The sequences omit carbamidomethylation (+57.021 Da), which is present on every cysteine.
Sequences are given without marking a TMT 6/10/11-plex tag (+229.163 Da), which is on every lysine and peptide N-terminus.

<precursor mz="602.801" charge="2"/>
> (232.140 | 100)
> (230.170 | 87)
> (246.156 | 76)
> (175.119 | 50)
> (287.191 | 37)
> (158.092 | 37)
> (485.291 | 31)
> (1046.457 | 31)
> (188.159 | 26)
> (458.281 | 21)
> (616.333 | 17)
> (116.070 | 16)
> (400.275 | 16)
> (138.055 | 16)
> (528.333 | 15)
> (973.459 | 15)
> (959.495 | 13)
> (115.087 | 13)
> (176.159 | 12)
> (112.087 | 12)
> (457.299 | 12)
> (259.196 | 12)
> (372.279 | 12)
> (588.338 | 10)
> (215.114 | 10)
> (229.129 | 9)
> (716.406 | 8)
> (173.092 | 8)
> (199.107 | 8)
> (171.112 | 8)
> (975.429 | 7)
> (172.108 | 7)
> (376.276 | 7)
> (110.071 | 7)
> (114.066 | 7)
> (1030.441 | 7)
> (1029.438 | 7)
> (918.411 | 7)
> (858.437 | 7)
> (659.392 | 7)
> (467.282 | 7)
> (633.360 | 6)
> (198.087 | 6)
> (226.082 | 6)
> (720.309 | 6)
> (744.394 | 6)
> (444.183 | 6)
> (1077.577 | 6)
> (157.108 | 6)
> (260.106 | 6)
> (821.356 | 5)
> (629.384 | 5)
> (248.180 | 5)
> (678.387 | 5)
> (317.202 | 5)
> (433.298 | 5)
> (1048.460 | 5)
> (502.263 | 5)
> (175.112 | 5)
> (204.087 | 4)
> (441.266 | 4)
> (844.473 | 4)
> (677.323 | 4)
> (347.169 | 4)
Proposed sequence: GPTMQNDGR
Est. probability: 99%
Elemental formula: C45[13C]4H82N15[15N]O17S | Calculated monoisotopic mass: 1203.5869 Da | Bonds covered: 8 of 8 | Protein: Cell cycle progression protein 1 (CCPG1, Q9ULG6) | Protein positions: 585-593 | Protein's organism: Homo sapiens
Explained peaks:
> (232.140 | 100) (y2)
> (230.170 | 87) (intact tag)
> (246.156 | 76) (?)
> (175.119 | 50) (y1)
> (287.191 | 37) (b1)
> (158.092 | 37) (y1-17)
> (485.291 | 31) (b3)
> (1046.457 | 31) (?)
> (188.159 | 26) (?)
> (458.281 | 21) (?)
> (616.333 | 17) (b4)
> (116.070 | 16) (?)
> (400.275 | 16) (?)
> (138.055 | 16) (?)
> (528.333 | 15) (?)
> (973.459 | 15) (b7)
> (959.495 | 13) (?)
> (115.087 | 13) (?)
> (176.159 | 12) (?)
> (112.087 | 12) (immonium R-17)
> (457.299 | 12) (a3)
> (259.196 | 12) (a1)
> (372.279 | 12) (?)
> (588.338 | 10) (a4)
> (215.114 | 10) (y2-17)
> (229.129 | 9) (?)
> (716.406 | 8) (?)
> (173.092 | 8) (?)
> (199.107 | 8) (?)
> (171.112 | 8) (?)
> (975.429 | 7) (?)
> (172.108 | 7) (?)
> (376.276 | 7) (?)
> (110.071 | 7) (?)
> (114.066 | 7) (?)
> (1030.441 | 7) (?)
> (1029.438 | 7) (?)
> (918.411 | 7) (y8)
> (858.437 | 7) (b6)
> (659.392 | 7) (?)
> (467.282 | 7) (b3-18)
> (633.360 | 6) (?)
> (198.087 | 6) (?)
> (226.082 | 6) (?)
> (720.309 | 6) (y6)
> (744.394 | 6) (b5)
> (444.183 | 6) (y4-17)
> (1077.577 | 6) (?)
> (157.108 | 6) (y1-18)
> (260.106 | 6) (?)
> (821.356 | 5) (y7)
> (629.384 | 5) (?)
> (248.180 | 5) (?)
> (678.387 | 5) (?)
> (317.202 | 5) (?)
> (433.298 | 5) (?)
> (1048.460 | 5) (?)
> (502.263 | 5) (?)
> (175.112 | 5) (?)
> (204.087 | 4) (?)
> (441.266 | 4) (?)
> (844.473 | 4) (?)
> (677.323 | 4) (?)
> (347.169 | 4) (y3)

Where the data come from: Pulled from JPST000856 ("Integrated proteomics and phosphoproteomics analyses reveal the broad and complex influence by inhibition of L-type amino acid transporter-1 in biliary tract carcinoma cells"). Organism(s): Homo sapiens. Experimental condition: strain: KKU-100; material: biliary tract cancer cells; extract: whole proteome. The proteins were cleaved with trypsin. MS/MS acquired on Q Exactive.